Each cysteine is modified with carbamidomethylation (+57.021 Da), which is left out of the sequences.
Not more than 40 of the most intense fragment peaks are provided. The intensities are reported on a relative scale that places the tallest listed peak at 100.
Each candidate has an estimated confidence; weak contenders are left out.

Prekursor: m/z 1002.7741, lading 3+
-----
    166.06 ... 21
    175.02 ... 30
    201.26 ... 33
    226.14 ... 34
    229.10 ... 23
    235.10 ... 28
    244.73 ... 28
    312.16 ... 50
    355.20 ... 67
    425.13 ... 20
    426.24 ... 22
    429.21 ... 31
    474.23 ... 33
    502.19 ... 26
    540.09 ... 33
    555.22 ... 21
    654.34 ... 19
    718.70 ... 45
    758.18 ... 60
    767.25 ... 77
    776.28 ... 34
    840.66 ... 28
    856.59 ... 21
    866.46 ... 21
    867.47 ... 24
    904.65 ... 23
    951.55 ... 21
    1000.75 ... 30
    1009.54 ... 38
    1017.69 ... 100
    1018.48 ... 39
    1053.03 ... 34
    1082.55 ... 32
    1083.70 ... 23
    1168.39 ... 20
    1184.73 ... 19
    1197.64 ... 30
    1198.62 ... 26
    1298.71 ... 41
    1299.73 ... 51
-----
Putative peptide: VES[Phospho]DEDFAPQEFPHTDTDVIVNEHR [99%]
Precursor mass error: +9.6 ppm; Explained intensity: 50%; Backbone bonds with an ion: 13 of 24; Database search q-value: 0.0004; Taxon: Saccharomyces cerevisiae; Order taken from the database: V1-E2, S3-F7, P9-E11, F12-P13, T17-D18, V19-I20, N22-E23
Assigned peaks:
m/z 1017.69: y17++
m/z 767.25: y6+ or y13++
m/z 312.16: y2+
m/z 718.70: y12++
m/z 1298.71: y11+
m/z 1053.03: y18++
m/z 201.26: a2+
m/z 1082.55: y9+
m/z 175.02: y1+
m/z 1197.64: y10+
m/z 840.66: y14++
m/z 1198.62: y10+ M+1
m/z 229.10: b2+
m/z 1083.70: y9+ M+1
m/z 856.59: b15-H3PO4++
m/z 866.46: y7+
m/z 555.22: y4+
m/z 1168.39: b20-H2O++ or b20-NH3++
m/z 654.34: y5+

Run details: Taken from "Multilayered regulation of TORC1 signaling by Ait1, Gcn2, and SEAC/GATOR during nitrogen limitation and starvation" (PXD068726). Sample organism: Saccharomyces cerevisiae. Enzyme used for proteolysis: trypsin. The instrument in this experiment was Orbitrap Fusion Lumos. Fragment m/z values are accurate only to about 0.5.